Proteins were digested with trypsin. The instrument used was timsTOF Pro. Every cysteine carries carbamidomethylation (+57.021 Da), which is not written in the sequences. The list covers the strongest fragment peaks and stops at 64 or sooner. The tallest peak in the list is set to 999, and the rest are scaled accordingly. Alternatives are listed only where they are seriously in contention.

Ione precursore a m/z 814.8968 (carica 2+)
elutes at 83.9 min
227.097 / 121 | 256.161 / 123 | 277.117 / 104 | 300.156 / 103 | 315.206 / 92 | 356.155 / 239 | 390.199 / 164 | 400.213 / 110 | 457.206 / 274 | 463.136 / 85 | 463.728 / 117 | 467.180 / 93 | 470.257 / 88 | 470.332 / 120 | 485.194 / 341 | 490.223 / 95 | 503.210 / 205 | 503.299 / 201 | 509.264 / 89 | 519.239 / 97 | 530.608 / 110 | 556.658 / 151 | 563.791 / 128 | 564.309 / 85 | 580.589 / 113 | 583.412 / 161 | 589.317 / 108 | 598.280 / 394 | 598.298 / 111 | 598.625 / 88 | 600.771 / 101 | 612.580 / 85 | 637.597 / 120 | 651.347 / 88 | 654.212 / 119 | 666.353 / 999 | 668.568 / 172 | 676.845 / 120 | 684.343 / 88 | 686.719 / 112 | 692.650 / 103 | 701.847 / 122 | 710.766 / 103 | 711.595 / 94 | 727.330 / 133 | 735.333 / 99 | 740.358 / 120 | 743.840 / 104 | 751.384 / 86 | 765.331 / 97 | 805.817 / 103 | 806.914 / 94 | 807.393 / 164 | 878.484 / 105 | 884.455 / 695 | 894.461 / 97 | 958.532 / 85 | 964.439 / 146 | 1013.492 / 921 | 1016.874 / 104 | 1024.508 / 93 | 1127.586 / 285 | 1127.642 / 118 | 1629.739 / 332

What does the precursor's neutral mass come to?
The calculation (m/z − 1.00728) × 2 returns 1627.779 Da.

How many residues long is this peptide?
13 residues.

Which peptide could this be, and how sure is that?
EPFELEAFYTNLR (almost certain)

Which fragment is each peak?
227.097 [b2], 277.117 [internal FE], 356.155 [b3-18], 390.199 [internal FEL], 485.194 [b4-18], 503.210 [b4], 519.239 [internal FELE], 563.791 [y9^2+], 598.280 [b5-18], 666.353 [y5], 701.847 [y11^2+], 727.330 [b6-18], 884.455 [y7], 1013.492 [y8]

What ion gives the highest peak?
Ion: y5. m/z: 666.353. Corresponds to the last 5 residues (YTNLR), charge 1+.

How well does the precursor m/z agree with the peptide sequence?
By calculation the m/z is 814.9014, which means an error of -5.6 ppm.

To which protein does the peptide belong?
Heat shock 70 kDa protein 4L (HSPA4L, A0A3Q1M7L5), residues 621 to 633.

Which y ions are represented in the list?
y5, y7, y8, y9 and y11.